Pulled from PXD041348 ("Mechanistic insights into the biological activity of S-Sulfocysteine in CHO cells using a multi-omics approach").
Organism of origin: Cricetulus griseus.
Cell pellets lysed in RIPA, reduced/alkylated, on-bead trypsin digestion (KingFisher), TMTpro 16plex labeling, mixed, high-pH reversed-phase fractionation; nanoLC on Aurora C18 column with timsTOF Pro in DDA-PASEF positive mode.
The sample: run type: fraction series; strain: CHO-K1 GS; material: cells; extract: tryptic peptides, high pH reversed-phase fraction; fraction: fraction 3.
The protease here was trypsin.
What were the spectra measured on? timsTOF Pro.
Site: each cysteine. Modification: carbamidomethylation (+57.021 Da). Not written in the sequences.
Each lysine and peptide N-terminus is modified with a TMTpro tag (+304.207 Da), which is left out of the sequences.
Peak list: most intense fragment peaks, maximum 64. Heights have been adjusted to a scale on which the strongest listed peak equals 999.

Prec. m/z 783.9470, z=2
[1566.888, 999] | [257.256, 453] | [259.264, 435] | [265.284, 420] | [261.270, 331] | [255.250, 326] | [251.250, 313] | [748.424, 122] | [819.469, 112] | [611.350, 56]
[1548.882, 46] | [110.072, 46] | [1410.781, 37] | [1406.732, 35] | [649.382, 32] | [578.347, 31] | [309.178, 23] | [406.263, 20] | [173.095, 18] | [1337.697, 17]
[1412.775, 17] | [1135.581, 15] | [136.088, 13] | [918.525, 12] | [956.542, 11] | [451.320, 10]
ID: TATAVAHCK [very likely, 90%]
Chemical formula: C55[13C]14H117N15[15N]4O19S; Calculated monoisotopic mass: 1565.8845 Da; Intensity explained: 31%; Bonds covered: 5 of 8; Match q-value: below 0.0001; Observed mass: 1565.879 Da; Order not shown by the fragments: A2-T3, V5-H7
Assignments:
[1566.888, 999] parent | [257.256, 453] ? | [259.264, 435] ? | [265.284, 420] ? | [261.270, 331] ? | [255.250, 326] ? | [251.250, 313] ? | [748.424, 122] ? | [819.469, 112] ? | [611.350, 56] y_2
[1548.882, 46] ? | [110.072, 46] H immonium | [1410.781, 37] ? | [1406.732, 35] ? | [649.382, 32] b_4 | [578.347, 31] b_3 | [309.178, 23] ? | [406.263, 20] b_1 | [173.095, 18] ? | [1337.697, 17] ?
[1412.775, 17] ? | [1135.581, 15] ? | [136.088, 13] ? | [918.525, 12] y_5 | [956.542, 11] b_7 | [451.320, 10] y_1